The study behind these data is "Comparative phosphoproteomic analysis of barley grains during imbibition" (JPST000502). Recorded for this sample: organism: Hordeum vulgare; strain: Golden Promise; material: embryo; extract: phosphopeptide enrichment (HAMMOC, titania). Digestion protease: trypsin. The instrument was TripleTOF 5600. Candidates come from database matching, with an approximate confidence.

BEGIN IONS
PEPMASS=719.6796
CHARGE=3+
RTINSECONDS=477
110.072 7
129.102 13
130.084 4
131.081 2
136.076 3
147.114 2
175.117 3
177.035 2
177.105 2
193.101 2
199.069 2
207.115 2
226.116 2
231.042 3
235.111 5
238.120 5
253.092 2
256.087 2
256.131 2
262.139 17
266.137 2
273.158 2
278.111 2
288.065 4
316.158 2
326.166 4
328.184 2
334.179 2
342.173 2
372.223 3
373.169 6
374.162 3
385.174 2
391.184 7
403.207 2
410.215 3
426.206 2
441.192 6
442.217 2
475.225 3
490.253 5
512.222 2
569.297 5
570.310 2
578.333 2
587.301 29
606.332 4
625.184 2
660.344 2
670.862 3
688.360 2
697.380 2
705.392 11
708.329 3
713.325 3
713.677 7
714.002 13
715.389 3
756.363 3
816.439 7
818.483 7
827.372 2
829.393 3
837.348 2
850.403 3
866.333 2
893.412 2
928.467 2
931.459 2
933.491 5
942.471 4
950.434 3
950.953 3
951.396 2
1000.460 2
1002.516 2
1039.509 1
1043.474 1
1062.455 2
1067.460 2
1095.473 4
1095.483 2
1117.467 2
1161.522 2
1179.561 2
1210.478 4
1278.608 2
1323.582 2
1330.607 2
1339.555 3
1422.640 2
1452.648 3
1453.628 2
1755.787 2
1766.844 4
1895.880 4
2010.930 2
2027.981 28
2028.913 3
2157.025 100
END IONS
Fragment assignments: 147.11 (y1+ +K), 262.14 (y2+ +D), 391.18 (y3+ +E), 490.25 (y4+ +V), 587.30 (y5+ +P), 715.39 (y6+ +K), 816.44 (y7+ +T), 1339.56 (y9+ +DC[+305.0682]), 1452.65 (y10+ +I), 893.41 (y13++ +SFV), 2028.91 (y16+ +GSV), 273.16 (b3+ +KGS), 372.22 (b4+ +V), 606.33 (b6+ +SF), 705.39 (b7+ +V), 818.48 (b8+ +I), 933.49 (b9+ +D), 1766.84 (b14+), 1895.88 (b15+ +E), 2010.93 (b16+ +D), 129.10 (y1-H2O+), 130.08 (y1-NH3+), 373.17 (y3-H2O+), 374.16 (y3-NH3+), 569.30 (y5-H2O+), 697.38 (y6-H2O+), 256.13 (b3-NH3+), 688.36 (b7-NH3+), 1323.58 (b10-H2O+), 578.33 (a6+), 713.68 (parent-H2O+++), 714.00 (parent-NH3+++), 2157.03 (parent+), 334.18 (int(VSF))
Proposed sequence: KGSVSFVIDC[+305.0682]TKPVEDK (confidence 90%)
Calculated mass: 2156.0130 Da | Precursor mass error: +1.9 ppm | Matched intensity: 60% | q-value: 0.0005 | Measured neutral mass: 2156.017 Da